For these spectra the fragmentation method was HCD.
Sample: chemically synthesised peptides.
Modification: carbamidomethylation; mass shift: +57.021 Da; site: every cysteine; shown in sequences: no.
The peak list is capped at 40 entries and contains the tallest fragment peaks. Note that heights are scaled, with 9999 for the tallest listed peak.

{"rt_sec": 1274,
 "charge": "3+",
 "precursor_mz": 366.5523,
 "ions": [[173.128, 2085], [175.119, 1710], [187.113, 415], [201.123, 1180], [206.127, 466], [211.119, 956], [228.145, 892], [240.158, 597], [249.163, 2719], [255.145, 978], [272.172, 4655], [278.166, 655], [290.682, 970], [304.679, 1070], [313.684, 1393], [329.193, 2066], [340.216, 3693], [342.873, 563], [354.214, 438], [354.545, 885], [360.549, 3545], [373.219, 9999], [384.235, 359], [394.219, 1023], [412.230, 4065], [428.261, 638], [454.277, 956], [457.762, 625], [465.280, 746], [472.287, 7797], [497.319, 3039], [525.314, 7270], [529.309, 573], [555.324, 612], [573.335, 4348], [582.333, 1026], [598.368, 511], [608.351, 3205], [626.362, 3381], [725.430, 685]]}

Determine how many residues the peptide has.
Residues: 10.

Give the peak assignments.
175.12,y1
272.17,y2
373.22,y3
187.11,y3++
472.29,y4
573.34,y5
342.87,y9+++
228.15,b2
412.23,b4
525.31,b5
626.36,b6
313.68,b6++
725.43,b7
255.15,y2-NH3
454.28,y4-H2O
555.32,y5-H2O
278.17,y5-H2O++
211.12,b2-NH3
394.22,b4-H2O
608.35,b6-H2O
304.68,b6-H2O++
354.21,b7-H2O++
384.24,a4
497.32,a5
598.37,a6
360.55,precursor-H2O+++
173.13,int(SL-CO)
201.12,int(SL)

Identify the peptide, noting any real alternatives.
ARPSLTVTPR (99%)